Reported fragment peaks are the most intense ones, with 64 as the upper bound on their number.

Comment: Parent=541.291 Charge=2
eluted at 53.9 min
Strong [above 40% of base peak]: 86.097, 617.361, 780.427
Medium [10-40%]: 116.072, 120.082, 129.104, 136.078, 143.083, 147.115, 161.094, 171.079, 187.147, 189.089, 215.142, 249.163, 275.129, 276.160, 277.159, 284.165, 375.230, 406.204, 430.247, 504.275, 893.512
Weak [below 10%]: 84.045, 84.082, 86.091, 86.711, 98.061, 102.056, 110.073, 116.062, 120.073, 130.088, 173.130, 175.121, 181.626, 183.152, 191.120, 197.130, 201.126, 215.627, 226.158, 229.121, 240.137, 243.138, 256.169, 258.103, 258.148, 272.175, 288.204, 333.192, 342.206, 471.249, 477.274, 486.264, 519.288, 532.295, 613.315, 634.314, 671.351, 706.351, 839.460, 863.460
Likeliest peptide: STIYLEVEK
Reliability: firm
Matched intensity: 75% | Measured neutral mass: 1080.567 Da | Specificity: one end was not made by the enzyme
Ions assigned: 780.43 y6+; 86.10 Imm-L/I; 617.36 y5+; 893.51 y7+; 161.09 a2+; 189.09 b2+; 504.28 y4+; 249.16 internal-IY-CO; 284.17 b3-H2O+; 375.23 y3+; 277.16 internal-IY; 276.16 y2+; 406.20 internal-YLE; 129.10 y1-H2O+; 136.08 Imm-Y; 187.15 internal-TI-CO; 147.12 y1+; 171.08 b2-H2O+; 215.14 internal-TI; 243.14 internal-LE; 84.08 Imm-K-NH3; 258.15 y2-H2O+; 519.29 internal-IYLE; 532.30 p-H2O++; 486.26 y4-H2O+; 471.25 internal-LEVE; 197.13 internal-TI-H2O; 342.21 internal-LEV; 102.06 Imm-E; 130.09 y1-NH3+; 84.05 Imm-E-H2O; 201.13 internal-EV-CO; 229.12 internal-EV

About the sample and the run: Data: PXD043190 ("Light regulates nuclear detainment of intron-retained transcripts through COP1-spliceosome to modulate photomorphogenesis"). The sample was taken from Arabidopsis thaliana. Recorded for this sample: genotype: DCS2 overexpression (YFP tag); treatment: immunoprecipitation bait DCS2 (YFP tag). The proteins had been digested by trypsin. MS2 spectra: HCD, acquired on Orbitrap Fusion.